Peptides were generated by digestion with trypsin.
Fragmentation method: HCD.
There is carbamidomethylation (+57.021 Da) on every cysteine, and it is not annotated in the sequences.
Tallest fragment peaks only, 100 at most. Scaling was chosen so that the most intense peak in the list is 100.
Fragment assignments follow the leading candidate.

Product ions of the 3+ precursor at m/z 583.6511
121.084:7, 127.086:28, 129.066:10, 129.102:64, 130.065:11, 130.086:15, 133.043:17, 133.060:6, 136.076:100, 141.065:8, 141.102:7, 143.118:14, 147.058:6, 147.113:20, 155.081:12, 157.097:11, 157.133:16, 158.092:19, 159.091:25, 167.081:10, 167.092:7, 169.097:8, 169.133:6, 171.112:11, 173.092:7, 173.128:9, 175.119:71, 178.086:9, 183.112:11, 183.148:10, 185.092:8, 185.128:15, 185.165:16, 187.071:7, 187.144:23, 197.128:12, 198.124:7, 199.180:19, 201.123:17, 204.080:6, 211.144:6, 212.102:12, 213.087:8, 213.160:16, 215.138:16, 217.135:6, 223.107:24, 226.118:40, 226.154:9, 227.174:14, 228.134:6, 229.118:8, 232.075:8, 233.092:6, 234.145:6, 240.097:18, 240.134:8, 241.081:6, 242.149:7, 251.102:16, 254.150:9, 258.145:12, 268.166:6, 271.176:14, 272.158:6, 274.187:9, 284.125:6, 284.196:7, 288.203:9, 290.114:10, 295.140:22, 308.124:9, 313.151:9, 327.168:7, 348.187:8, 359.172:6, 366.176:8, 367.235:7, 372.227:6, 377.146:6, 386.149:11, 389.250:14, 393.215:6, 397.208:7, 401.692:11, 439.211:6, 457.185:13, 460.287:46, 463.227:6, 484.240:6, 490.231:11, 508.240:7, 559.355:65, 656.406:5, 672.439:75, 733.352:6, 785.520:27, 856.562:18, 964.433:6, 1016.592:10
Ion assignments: 175.12 is y1 +R | 288.20 is y2 +I | 389.25 is y3 +T | 460.29 is y4 +A | 559.36 is y5 +V | 672.44 is y6 +I | 785.52 is y7 +I | 856.56 is y8 +A | 1016.59 is y9 +C | 251.10 is b2 +YS | 308.12 is b3 +G | 508.24 is b5 +LS | 733.35 is b7 +PQ | 158.09 is y1-NH3 | 271.18 is y2-NH3 | 372.23 is y3-NH3 | 233.09 is b2-H2O | 290.11 is b3-H2O | 490.23 is b5-H2O | 223.11 is a2 | 240.13 is int SGL-H2O | 254.15 is int VAT-H2O | 258.15 is int SGL | 272.16 is int VAT | 284.20 is int IVA | 295.14 is int SPQ-H2O | 313.15 is int SPQ | 386.15 is int PQC | 457.19 is int PQCA | 133.04 is imm. C(cam) | 136.08 is imm. Y
Interpretation: YSGLSPQCAIIVATIR (99%)
Modifications: only the fixed ones | Monoisotopic mass: 1747.9291 Da | Share of listed intensity explained: 47% | Bonds covered: 12 of 15 | Precursor neutral mass: 1747.931 Da | Residues whose order the peaks leave open: Y1-S2, L4-S5, P6-Q7